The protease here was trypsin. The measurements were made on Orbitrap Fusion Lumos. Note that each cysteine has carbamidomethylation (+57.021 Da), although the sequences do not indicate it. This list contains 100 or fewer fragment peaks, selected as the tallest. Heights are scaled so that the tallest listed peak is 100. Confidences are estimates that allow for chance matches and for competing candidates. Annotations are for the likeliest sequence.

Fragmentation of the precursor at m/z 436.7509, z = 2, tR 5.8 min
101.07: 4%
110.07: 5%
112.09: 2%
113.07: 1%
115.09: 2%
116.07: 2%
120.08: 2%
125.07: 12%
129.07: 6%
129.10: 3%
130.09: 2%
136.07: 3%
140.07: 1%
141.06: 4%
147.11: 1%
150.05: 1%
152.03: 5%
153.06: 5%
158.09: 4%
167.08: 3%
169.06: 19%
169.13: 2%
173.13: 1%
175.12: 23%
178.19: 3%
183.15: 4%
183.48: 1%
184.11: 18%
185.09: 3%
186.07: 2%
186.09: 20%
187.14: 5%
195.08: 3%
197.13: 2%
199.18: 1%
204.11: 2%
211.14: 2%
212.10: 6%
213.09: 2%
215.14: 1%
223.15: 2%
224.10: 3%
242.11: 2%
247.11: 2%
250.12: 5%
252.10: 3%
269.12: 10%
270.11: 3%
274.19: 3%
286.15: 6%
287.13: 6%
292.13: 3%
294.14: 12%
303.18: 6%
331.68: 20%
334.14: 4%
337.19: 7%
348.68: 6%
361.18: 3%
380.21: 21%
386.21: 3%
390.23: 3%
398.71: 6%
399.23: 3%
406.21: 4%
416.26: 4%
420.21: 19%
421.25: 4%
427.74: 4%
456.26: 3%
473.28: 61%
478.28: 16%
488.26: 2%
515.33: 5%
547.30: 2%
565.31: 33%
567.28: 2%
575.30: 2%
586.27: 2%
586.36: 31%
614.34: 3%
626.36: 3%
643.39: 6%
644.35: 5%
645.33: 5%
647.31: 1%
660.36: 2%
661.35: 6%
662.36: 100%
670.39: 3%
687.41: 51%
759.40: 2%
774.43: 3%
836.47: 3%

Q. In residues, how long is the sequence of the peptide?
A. 8 residues.

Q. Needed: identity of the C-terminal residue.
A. Arginine (R)

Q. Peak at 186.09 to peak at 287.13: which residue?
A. Difference 101.04, in line with threonine (T) (residue mass 101.05).

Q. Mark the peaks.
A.
- y1, 175.12
- y2, 303.18
- y3, 416.26
- y4, 473.28
- y5, 586.36
- y6, 687.41
- b2, 186.09
- b3, 287.13
- y2-NH3, 286.15
- y3-NH3, 399.23
- y4-NH3, 456.26
- y6-NH3, 670.39
- b2-NH3, 169.06
- b3-H2O, 269.12
- b3-NH3, 270.11
- a2, 158.09
- precursor-H2O^2+, 427.74
- immonium Q, 101.07
- immonium R-NH3, 112.09

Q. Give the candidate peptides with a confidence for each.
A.
- GQTLGLQR (prob. 99%)

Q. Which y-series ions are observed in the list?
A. y1, y2, y3, y4, y5 and y6.

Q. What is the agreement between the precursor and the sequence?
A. Against the calculated m/z of 436.7511, the error is -0.4 ppm.

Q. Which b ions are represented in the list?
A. b2 and b3.

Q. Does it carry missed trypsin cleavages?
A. No site was missed.